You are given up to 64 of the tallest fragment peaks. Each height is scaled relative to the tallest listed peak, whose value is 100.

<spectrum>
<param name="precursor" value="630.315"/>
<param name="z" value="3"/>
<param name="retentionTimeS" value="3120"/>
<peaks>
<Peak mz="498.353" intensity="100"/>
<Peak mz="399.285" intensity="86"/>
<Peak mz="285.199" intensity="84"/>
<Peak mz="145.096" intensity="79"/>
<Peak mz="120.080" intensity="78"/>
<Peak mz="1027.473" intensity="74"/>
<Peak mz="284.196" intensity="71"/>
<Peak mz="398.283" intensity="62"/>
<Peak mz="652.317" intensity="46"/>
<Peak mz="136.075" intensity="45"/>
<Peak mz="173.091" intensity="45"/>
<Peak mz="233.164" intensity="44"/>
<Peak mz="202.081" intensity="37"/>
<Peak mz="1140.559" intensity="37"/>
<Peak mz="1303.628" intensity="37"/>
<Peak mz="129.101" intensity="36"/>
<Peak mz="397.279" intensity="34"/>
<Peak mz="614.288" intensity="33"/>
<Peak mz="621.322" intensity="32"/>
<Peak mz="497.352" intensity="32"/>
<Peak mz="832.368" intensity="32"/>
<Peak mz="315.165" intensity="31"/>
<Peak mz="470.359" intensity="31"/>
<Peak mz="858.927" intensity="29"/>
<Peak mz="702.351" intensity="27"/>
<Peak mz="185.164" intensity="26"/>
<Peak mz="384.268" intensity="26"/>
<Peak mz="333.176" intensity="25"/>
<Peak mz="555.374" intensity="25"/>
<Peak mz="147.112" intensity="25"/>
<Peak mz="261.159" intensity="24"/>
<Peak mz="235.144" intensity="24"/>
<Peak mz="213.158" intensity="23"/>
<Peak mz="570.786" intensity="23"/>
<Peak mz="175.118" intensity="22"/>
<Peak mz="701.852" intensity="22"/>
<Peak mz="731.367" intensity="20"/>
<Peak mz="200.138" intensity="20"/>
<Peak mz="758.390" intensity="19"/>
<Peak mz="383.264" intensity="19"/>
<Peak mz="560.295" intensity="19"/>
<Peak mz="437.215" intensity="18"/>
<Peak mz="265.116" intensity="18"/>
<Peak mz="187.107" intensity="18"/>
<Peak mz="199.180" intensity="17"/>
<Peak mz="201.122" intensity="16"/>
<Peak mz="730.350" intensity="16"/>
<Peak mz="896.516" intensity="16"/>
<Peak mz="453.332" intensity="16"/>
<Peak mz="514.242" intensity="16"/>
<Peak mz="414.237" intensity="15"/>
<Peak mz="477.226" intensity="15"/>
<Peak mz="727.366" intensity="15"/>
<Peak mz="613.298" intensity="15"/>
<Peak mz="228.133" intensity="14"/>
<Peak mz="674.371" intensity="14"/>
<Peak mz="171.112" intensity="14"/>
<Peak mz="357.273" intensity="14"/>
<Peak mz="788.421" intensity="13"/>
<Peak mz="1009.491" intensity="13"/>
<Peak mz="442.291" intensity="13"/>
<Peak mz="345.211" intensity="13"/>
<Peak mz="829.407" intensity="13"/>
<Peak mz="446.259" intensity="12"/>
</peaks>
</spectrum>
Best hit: TASNLVYLGNELHSNEK
Chance of being right: 99%
Modified residues: none; Molecular formula: C81H129N23O29; Calculated mass: 1887.9327 Da; Order not shown by the fragments: T1-A2, S3-N4, G9-E11, S14-E16
Fragment ions:
145.096  a(2)
1027.473  y(9)
652.317  y(11)(2+)
136.075  Imm-Y
173.091  b(2)
1140.559  y(10)
1303.628  y(11)
129.101  y(1)-H2O
614.288  y(5)
315.165  internal-SNL
858.927  y(15)(2+)
702.351  y(12)(2+)+i
147.112  y(1)
570.786  y(10)(2+)
701.852  y(12)(2+)
731.367  b(7)-H2O
758.390  y(13)(2+)
514.242  y(9)(2+)
477.226  y(4)
727.366  y(6)

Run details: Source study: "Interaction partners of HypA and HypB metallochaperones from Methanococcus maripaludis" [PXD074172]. Source species: Methanococcus maripaludis. Sample details: material: Strep-Tactin affinity-purified protein complexes. The proteins underwent trypsin digestion. Mass spectrometer used: Orbitrap Fusion Lumos.